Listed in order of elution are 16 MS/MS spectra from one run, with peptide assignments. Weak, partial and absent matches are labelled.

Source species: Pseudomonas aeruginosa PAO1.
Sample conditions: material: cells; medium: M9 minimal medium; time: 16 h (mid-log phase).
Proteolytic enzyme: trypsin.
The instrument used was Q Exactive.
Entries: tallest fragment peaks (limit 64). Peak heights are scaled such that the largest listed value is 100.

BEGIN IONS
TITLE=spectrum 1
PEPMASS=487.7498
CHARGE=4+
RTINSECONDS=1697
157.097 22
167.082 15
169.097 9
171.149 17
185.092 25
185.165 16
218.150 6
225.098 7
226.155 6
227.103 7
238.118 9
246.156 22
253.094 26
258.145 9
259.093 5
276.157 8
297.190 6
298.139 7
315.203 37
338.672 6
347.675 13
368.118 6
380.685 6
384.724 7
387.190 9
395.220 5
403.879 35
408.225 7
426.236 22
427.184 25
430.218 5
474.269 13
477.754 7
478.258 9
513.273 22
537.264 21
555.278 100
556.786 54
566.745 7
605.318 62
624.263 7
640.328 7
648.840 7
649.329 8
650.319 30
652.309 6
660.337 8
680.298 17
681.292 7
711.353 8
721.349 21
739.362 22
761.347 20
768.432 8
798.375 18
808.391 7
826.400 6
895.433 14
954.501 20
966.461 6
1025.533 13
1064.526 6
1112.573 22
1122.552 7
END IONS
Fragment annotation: 157.097 internal PS-CO; 167.082 internal PS-H2O; 169.097 internal PA; 185.092 internal PS; 218.150 y2; 226.155 b2; 227.103 internal EP; 259.093 internal EE; 297.190 b3; 298.139 internal PAE; 315.203 y3; 384.724 y7++; 403.879 y12+++; 408.225 b4-H2O; 426.236 b4; 427.184 internal PAEE; 477.754 y9++; 478.258 y9++ M+1; 513.273 y10++; 537.264 b5-H2O; 555.278 b5; 556.786 y11++; 605.318 y12++; 640.328 y13-NH3++; 648.840 y13++; 721.349 b7-H2O; 739.362 b7; 768.432 y7; 808.391 b16-H2O++; 826.400 y16++; 954.501 y9; 1025.533 y10; 1112.573 y11
Hits: {"KPAEEPSPSAGEARPEPAK": "99%"}
Calculated mass: 1946.9698 Da
Order not shown by the fragments: K1-P2, G11-E12, A13-E16, A18-K19

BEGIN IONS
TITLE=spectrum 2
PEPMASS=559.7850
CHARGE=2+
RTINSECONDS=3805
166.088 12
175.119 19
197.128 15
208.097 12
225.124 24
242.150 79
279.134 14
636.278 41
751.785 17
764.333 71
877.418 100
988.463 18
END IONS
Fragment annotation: 175.119 y1; 225.124 b2-NH3; 242.150 b2; 636.278 y5; 764.333 y6; 877.418 y7; 988.463 y8-NH3
Hits: {"LQIQENMSR": "99%"}
Calculated mass: 1117.5550 Da
Order not shown by the fragments: L1-Q2, E5-S8

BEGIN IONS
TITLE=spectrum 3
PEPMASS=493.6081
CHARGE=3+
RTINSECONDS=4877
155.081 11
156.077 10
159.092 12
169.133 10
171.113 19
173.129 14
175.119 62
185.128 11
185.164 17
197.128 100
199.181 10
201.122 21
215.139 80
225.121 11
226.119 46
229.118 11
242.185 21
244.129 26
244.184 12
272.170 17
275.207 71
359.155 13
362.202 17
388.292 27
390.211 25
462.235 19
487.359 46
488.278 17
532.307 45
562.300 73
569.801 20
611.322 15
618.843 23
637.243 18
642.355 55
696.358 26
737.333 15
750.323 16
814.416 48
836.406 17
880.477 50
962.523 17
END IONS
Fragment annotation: 215.139 a2; 225.121 b2-H2O; 244.184 y4++; 275.207 y2; 359.155 internal DKD; 388.292 y3; 487.359 y4; 562.300 y9++; 618.843 y10++; 696.358 b6-H2O; 880.477 y7
Hits: {"ELIDKDYDVIKK": "99%"}
Calculated mass: 1477.8028 Da
Order not shown by the fragments: E1-L2, D4-K5, D6-D8

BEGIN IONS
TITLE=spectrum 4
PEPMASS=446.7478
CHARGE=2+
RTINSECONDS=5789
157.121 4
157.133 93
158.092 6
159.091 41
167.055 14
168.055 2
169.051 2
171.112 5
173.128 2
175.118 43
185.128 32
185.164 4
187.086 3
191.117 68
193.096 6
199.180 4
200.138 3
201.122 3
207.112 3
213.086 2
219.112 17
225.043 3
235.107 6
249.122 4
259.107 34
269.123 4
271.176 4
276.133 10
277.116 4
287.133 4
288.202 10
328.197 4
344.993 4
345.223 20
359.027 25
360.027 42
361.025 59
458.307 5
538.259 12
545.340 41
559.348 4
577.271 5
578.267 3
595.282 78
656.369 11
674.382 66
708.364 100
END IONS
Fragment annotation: 158.092 y1-NH3; 175.118 y1; 191.117 a2; 219.112 b2; 271.176 y2-NH3; 288.202 y2; 328.197 y3-NH3; 345.223 y3; 458.307 y4; 545.340 y5; 656.369 y6-H2O; 674.382 y6
Hits: {"AFESLGIR": "99%"}
Calculated mass: 891.4814 Da
Order not shown by the fragments: A1-F2

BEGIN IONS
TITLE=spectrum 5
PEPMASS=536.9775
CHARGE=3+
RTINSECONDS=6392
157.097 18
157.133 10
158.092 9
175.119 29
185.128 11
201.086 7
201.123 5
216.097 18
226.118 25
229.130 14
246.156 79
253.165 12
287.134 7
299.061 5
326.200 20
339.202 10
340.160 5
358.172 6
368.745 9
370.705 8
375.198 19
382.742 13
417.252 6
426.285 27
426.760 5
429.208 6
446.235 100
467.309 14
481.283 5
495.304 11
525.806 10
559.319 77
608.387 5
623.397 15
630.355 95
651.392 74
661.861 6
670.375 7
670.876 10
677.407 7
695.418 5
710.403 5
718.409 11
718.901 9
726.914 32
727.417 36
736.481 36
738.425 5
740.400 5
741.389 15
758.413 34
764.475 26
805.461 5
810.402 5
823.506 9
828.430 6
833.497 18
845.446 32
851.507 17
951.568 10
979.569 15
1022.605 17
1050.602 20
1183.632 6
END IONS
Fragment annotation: 157.097 b2; 157.133 internal AI-CO; 158.092 y1-NH3; 175.119 y1; 185.128 internal AI; 201.086 internal AE; 201.123 internal IS; 216.097 internal SQ; 226.118 internal PQ; 229.130 y2-NH3; 246.156 y2; 253.165 b5-H2O++; 287.134 internal SQA; 326.200 b6++; 339.202 internal PQI; 358.172 y3-NH3; 370.705 y7-H2O++; 375.198 y3; 382.742 b7++; 417.252 b8-H2O++; 426.285 b4; 429.208 y4-NH3; 446.235 y4; 481.283 b9-H2O++; 495.304 internal LRPQ; 525.806 b10++; 559.319 y5; 623.397 a6; 630.355 y6; 651.392 b6; 661.861 y12-NH3++; 670.375 y12++; 670.876 y12++ M+1; 718.409 y13-NH3++; 726.914 y13++; 727.417 y13++ M+1; 736.481 a7; 740.400 y7-H2O; 741.389 y7-NH3; 758.413 y7; 764.475 b7; 833.497 b8-H2O; 845.446 y8; 851.507 b8; 951.568 a9; 979.569 b9; 1022.605 a10; 1050.602 b10; 1183.632 y11
Hits: {"GVLRPQISQAIAEAR": "99%"}
Calculated mass: 1607.9107 Da
Order not shown by the fragments: G1-V2, P5-Q6

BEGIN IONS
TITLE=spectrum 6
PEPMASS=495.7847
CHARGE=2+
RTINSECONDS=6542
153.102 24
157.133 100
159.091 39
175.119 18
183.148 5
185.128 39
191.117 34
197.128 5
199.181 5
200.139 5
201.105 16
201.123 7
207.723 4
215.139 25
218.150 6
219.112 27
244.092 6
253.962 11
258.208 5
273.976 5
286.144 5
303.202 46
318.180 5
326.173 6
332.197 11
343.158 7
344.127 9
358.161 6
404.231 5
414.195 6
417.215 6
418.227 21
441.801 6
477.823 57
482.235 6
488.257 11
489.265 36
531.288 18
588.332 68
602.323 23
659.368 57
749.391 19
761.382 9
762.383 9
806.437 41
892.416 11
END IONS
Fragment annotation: 157.133 a2; 185.128 b2; 191.117 internal FA-CO; 219.112 internal FA; 244.092 internal ADG; 303.202 y3; 318.180 internal FAV; 332.197 b3; 343.158 internal VADG; 418.227 y4; 489.265 y5; 588.332 y6; 659.368 y7; 806.437 y8
Hits: {"ALFAVADGVK": "99%"}
Calculated mass: 989.5546 Da
Order not shown by the fragments: A1-L2, G8-K10

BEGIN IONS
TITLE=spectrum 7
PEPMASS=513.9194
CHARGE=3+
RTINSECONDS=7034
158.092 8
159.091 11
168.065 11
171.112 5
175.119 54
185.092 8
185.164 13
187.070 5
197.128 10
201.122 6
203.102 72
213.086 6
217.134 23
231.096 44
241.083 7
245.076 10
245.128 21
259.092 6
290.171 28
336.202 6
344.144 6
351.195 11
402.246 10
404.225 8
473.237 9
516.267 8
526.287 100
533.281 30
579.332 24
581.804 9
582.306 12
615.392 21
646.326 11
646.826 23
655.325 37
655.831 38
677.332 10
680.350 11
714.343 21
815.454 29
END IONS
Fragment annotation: 158.092 y1-NH3; 175.119 y1; 203.102 a2; 213.086 b2-H2O; 217.134 internal PF-CO; 231.096 b2; 245.128 internal PF; 259.092 internal EE; 290.171 y4++; 404.225 y6++; 473.237 internal PFID; 526.287 y8++; 579.332 y4; 581.804 y9-H2O++; 582.306 y9-H2O++ M+1; 646.326 y10-H2O++; 655.325 y10++; 655.831 y10++ M+1; 677.332 y5-NH3
Hits: {"TEEEPFIDTFRR": "90%"}
Calculated mass: 1538.7365 Da
Order not shown by the fragments: T1-E2, P5-F6, I7-D8, T9-R11

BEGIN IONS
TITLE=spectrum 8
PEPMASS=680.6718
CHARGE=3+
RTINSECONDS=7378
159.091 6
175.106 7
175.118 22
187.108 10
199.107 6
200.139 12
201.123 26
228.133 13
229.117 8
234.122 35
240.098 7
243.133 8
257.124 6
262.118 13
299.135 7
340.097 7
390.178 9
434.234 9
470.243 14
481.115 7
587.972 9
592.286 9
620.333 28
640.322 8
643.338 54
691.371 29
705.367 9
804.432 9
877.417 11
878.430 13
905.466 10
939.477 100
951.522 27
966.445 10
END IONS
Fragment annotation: 175.118 y1; 234.122 a2; 262.118 b2; 390.178 b3; 470.243 y8++; 592.286 y5; 705.367 y6; 939.477 y8
Hits: {"NFQQQVEQVPHLSQMAR": "90%"}
Calculated mass: 2039.0007 Da
Order not shown by the fragments: N1-F2, Q4-V9, P10-H11, S13-A16
Further peaks fit a co-eluting peptide: NIAQHAQNPLFIASVSATR (3+), giving 228.133 b2; 434.234 y4; 620.333 y6; 691.371 y7; 951.522 y9

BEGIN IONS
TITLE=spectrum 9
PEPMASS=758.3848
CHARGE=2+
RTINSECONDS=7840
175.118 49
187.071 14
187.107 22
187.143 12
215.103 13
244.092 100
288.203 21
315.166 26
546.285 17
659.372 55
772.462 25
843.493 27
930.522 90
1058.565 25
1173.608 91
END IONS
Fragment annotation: 175.118 y1; 187.071 internal AD; 187.107 internal DV-CO; 215.103 internal DV; 244.092 b3; 288.203 y2; 546.285 y4; 659.372 y5; 772.462 y6; 843.493 y7; 930.522 y8; 1173.608 y10
Hits: {"GADVDQSALLEEIR": "99%"}
Calculated mass: 1514.7577 Da
Order not shown by the fragments: G1-D3, D5-Q6

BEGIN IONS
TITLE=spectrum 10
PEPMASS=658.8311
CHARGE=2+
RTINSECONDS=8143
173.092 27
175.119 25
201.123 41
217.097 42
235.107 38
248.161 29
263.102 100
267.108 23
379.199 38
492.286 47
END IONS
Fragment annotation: 235.107 a2; 248.161 y2; 263.102 b2; 379.199 y3; 492.286 y4
Hits: {"FDANTYLLMTK": "90%"}
Calculated mass: 1315.6482 Da
Order not shown by the fragments: F1-D2, A3-L7, T10-K11

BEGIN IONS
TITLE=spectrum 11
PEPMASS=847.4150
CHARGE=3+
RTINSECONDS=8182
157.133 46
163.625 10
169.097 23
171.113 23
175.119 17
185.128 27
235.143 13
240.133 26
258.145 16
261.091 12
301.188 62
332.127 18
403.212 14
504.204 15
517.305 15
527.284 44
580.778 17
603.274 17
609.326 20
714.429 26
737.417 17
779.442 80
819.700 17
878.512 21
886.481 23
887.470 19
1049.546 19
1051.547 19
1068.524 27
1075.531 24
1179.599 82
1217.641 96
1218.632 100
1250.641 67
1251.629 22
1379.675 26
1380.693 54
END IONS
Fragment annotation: 171.113 b2; 175.119 y1; 240.133 b3-H2O; 258.145 b3; 403.212 y3; 580.778 b11++; 603.274 internal PAYGDV; 609.326 y11++; 714.429 y6; 886.481 y8; 1049.546 y9; 1068.524 y19++; 1217.641 y11; 1380.693 y12
Hits: {"VASFPAHTPDHYPAYGDVVLMPR": "90%"}
Calculated mass: 2539.2318 Da
Order not shown by the fragments: V1-A2, P5-H11, P13-A14, G16-D17, V18-L20, M21-P22

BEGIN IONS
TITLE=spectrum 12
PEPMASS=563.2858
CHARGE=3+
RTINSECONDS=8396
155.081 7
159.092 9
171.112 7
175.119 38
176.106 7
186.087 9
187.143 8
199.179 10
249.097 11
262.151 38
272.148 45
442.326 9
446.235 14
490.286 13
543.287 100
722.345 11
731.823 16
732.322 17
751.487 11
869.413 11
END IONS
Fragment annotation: 155.081 internal PG; 175.119 y1; 272.148 y5++; 446.235 y4; 543.287 y5; 722.345 b6; 869.413 b7
Hits: {"QIHDEVFYIPGVDR": "90%"}
Calculated mass: 1686.8366 Da
Order not shown by the fragments: Q1-V6, Y8-I9, G11-D13

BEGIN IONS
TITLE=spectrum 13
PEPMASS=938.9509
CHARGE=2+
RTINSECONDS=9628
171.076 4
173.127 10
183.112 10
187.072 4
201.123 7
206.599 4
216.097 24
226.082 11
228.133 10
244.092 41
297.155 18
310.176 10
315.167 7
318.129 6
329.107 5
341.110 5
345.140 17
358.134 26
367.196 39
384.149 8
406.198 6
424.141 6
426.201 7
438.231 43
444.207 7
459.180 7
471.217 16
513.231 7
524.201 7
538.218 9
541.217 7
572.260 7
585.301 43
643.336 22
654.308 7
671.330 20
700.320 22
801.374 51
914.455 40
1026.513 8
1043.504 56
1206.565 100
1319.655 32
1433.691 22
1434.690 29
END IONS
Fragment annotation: 173.127 a2; 183.112 b2-H2O; 201.123 b2; 216.097 internal TN; 226.082 internal NE-H2O; 228.133 internal NL; 244.092 internal NE; 297.155 b3-H2O; 310.176 y2; 315.167 b3; 345.140 internal TNE; 358.134 internal NEN; 367.196 y3; 406.198 internal LYE; 426.201 b4-H2O; 438.231 y4; 444.207 b4; 459.180 internal TNEN; 471.217 internal NENL; 541.217 b5-NH3; 585.301 y5; 643.336 a6; 654.308 b6-NH3; 671.330 b6; 700.320 y6; 801.374 y7; 914.455 y8; 1043.504 y9; 1206.565 y10; 1319.655 y11; 1433.691 y12; 1434.690 y12 M+1
Hits: {"VTNENLYELTDFAGYK": "99%"}
Calculated mass: 1875.8891 Da
Order not shown by the fragments: V1-T2, Y15-K16

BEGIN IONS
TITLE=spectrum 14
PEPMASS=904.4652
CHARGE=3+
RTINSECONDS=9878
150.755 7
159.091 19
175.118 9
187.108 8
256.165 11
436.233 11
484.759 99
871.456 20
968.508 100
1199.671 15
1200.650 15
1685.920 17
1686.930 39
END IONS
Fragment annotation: 159.091 imm(W); 175.118 y1; 256.165 b3; 436.233 y9++; 484.759 y10++; 871.456 y9; 968.508 y10; 1199.671 b12
Hits: {"LAALDLHPTGPLWGEGDPPSGAGVLDR": "60%"}

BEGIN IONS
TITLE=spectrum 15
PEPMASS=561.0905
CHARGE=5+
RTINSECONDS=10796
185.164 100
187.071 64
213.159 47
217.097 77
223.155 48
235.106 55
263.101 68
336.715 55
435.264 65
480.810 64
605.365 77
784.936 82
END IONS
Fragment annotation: 235.106 a2; 263.101 b2; 605.365 y5; 784.936 y13++
Hits: {"FDTEIVYDHIHTAELQQRPFTLK": "60%"}

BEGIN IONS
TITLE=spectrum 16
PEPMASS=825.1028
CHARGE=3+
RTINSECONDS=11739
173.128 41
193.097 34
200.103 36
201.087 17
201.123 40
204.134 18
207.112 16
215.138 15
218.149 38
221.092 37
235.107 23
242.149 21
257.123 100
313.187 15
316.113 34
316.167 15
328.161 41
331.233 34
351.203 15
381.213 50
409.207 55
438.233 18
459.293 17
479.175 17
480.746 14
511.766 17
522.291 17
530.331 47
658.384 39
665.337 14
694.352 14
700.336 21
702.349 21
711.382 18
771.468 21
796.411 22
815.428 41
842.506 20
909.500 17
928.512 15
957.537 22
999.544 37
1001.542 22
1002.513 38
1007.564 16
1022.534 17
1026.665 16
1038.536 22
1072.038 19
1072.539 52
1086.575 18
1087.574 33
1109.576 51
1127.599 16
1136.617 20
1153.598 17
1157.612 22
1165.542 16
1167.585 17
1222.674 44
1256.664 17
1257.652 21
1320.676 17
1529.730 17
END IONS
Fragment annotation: 201.123 y2-NH3; 218.149 y2; 313.187 internal LQA; 316.113 internal AED; 328.161 internal QAQ; 331.233 y3; 459.293 y4; 479.175 internal YAED; 530.331 y5; 658.384 y6; 694.352 b8-NH3; 711.382 b8; 771.468 y7; 842.506 y8; 957.537 y9; 1022.534 b11-H2O; 1086.575 y10; 1157.612 y11; 1320.676 y12
Hits: {"AVGGNLQAEVTLYAEDALQAQLAK": "99%"}
Calculated mass: 2472.2860 Da
Order not shown by the fragments: A1-A8, E9-L12, A23-K24